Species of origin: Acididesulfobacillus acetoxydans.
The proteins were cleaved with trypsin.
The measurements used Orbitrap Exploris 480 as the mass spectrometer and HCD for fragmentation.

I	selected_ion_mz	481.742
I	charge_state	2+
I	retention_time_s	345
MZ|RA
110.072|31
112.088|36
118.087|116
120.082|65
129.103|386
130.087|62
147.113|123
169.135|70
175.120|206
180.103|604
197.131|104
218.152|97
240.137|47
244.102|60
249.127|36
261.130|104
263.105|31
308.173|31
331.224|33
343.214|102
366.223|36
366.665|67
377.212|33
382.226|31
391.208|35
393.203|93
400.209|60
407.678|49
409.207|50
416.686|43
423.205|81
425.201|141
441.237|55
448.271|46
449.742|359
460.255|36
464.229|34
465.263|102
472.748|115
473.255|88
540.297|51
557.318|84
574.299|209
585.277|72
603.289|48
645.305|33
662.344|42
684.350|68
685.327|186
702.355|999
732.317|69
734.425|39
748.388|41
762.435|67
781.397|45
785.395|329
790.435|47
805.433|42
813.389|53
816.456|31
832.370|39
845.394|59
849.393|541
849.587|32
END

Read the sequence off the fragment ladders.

The precursor at m/z 481.742 with charge 2+ has a neutral mass of 961.469 Da.

y ions in order from the C-terminus, measured from water plus a proton (19.018):
y1 118.087: +99.069 = V
y? 460.255: +342.168 = a gap that may be R + W (this step gives no order)
y? 574.299: +114.044 = N
y? 702.355: +128.056 = Q
y? 849.393: +147.038 = M(+15.99)
The whole peptide (MH+) lies 113.08 above the last y ion, matching L/I

b ladder from the N-terminus, baseline proton = 1.007:
b2 261.130: +260.123 = a gap that may be L/I + M(+15.99), or P + Y (this step gives no order)
b? 845.394: +584.264 = residues not identified by this step
Going from the last b ion to the whole peptide (MH+ minus water): 99.07 = V

Sequence with mass gaps: LM[Oxidation]QN[gap 342.168]V. L is written for L/I.

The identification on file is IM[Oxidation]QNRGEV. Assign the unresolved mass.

- RGE: calculated 342.165, observed 342.168
Total: 961.465 Da calculated, 961.469 Da from the precursor.

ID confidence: 99%
Peak assignments: 118.087 is y1, 460.255 is y4, 574.299 is y5, 702.355 is y6, 849.393 is y7, 425.201 is y7^2+, 261.130 is b2, 845.394 is b7, 423.205 is b7^2+, 684.350 is y6-H2O, 685.327 is y6-NH3, 785.395 is y7-CH4SO, 832.370 is y7-NH3, 393.203 is y7-CH4SO^2+, 416.686 is y7-NH3^2+, 197.131 is b2-CH4SO, 781.397 is b7-CH4SO, 449.742 is prec-CH4SO^2+, 112.088 is R-NH3 immonium